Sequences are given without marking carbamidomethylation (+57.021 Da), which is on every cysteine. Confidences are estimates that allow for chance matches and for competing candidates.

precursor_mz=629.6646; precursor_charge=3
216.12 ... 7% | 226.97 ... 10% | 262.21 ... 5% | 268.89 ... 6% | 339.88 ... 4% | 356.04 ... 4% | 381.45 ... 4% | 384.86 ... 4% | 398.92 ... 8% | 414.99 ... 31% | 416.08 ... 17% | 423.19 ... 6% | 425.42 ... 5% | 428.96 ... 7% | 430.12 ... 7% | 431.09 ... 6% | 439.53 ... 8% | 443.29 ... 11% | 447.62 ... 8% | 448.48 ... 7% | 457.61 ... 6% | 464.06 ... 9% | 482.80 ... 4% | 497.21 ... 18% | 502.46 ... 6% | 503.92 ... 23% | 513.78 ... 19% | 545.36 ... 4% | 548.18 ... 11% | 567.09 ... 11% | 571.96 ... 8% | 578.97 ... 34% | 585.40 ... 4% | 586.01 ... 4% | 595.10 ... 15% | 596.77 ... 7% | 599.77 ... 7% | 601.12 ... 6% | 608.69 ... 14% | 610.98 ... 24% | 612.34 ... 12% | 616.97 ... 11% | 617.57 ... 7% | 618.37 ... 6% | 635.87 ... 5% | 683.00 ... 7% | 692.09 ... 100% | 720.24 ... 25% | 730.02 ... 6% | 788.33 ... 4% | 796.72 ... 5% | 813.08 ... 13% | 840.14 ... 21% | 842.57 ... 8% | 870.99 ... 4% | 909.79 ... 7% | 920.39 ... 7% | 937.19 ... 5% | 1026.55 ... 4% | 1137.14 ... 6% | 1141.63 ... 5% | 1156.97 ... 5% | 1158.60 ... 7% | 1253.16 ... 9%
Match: QWDTTLPLAMIIGNEGK
Confidence: 99%
Modifications: none | Chemical formula: C84H135N21O26S | Mass error: +5.9 ppm | Explained intensity: 26% | Bond coverage: 5 of 16 | Protein match: 23S rRNA (Guanosine2251-2'-O)-methyltransferase (C8U37_11167, A0A2T5IJJ1) | Residues: 222-238 | Organism: Trichococcus patagoniensis | Measured neutral mass: 1885.972 Da
Ions assigned: 513.78 is b9++, 571.96 is y11++, 578.97 is b10++, 616.97 is y6, 635.87 is b11++, 692.09 is b12++, 1026.55 is b9

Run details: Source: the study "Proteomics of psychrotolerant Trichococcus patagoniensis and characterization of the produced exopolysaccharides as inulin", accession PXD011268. The sample comes from Trichococcus patagoniensis. Sample details: strain: DSM 18806T; material: cells; treatment: growth at 0 °C; extract: French press lysate, in-gel tryptic digest; fraction: gel slice d. The protein sample was treated with trypsin for digestion. Mass spectrometer LTQ Orbitrap, fragmentation CID. Fragment masses are of low resolution, good to about 0.5 m/z.